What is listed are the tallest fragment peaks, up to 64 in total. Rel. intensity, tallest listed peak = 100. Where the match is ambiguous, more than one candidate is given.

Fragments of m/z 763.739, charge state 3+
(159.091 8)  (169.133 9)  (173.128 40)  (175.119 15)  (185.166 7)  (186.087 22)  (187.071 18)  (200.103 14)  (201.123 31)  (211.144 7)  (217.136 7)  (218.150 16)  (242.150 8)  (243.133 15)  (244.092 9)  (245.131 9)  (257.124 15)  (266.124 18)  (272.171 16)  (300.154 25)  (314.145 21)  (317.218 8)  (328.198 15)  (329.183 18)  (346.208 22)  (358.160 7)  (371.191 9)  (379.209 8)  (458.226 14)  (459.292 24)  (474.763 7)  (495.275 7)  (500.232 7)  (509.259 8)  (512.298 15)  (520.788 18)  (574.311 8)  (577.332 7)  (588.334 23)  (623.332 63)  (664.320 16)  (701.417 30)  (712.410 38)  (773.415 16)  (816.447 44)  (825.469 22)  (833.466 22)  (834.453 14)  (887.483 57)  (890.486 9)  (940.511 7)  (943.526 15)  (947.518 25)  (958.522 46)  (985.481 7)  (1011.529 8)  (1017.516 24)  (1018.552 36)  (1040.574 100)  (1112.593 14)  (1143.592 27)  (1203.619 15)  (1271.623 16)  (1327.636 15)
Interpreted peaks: y2+ +AK at 218.150 | y3+ +Q at 346.208 | y4+ +I at 459.292 | y5+ +E at 588.334 | y6+ +I at 701.417 | y7+ +D at 816.447 | y8+ +A at 887.483 | y9+ +A at 958.522 | y11+ +GQ at 1143.592 | b2+ +IM at 245.131 | b4+ +IH at 495.275 | b5+ +Q at 623.332 | b7+ +PL at 833.466 | b8+ +G at 890.486 | b9+ +G at 947.518 | b10+ +A at 1018.552 | b12+ +QG at 1203.619 | y2-NH3+ at 201.123 | y3-H2O+ at 328.198 | y3-NH3+ at 329.183 | y9-H2O+ at 940.511 | a2+ at 217.136 | int(QG) at 186.087 | int(AD) at 187.071 | int(AQ) at 200.103 | int(PL) at 211.144 | int(IQ) at 242.150 | int(IE) at 243.133 | int(GAQ) at 257.124 | int(HQ) at 266.124 | int(ADI) at 300.154 | int(QGQ) at 314.145 | int(DIE) at 358.160 | int(EIQ) at 371.191 | int(IHQ) at 379.209
Peptide call: IMIHQPLGGAQGQAADIEIQAK - secure, 99%
Molecular formula: C99H165N29O31S
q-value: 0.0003

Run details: Proteins were digested with trypsin. Mass spectrometer: Orbitrap Fusion.